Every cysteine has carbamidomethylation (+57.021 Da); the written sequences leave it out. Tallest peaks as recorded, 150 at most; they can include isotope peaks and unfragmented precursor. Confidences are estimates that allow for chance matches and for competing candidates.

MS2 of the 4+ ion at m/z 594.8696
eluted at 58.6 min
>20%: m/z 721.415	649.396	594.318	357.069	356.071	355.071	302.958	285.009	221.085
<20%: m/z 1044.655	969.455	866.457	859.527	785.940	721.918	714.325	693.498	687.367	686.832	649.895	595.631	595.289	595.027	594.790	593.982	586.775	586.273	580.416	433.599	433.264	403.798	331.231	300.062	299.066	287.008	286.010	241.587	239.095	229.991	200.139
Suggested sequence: LKKPILLEGSPGVGKTSLVGALAK
Chance of being right: 0.90
PTMs: none
Calculated monoisotopic mass: 2375.4516 Da
Intensity explained: 25%
Cleavages seen: 8 of 23
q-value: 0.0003
Protein's organism: Homo sapiens
Order not shown by the fragments: L1-I5, G9-S10, P11-V13, G14-K15, T16-A21, L22-K24
Matched peaks:
ion	m/z
y2-H2O	200.139
y3	331.231
b7²⁺	403.798
y14³⁺	433.264
y14³⁺+i	433.599
b5	580.416
y14²⁺	649.396
y14²⁺+i	649.895
b6	693.498
y16²⁺	721.415
y16²⁺+i	721.918
y17²⁺	785.940
y9	859.527
y11	1044.655

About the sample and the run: Sample: Homo sapiens. Sample conditions: strain: HEK293; material: cells; extract: FLAG immunoprecipitation. Digestion: trypsin. Mass spectrometer Q Exactive HF, fragmentation HCD.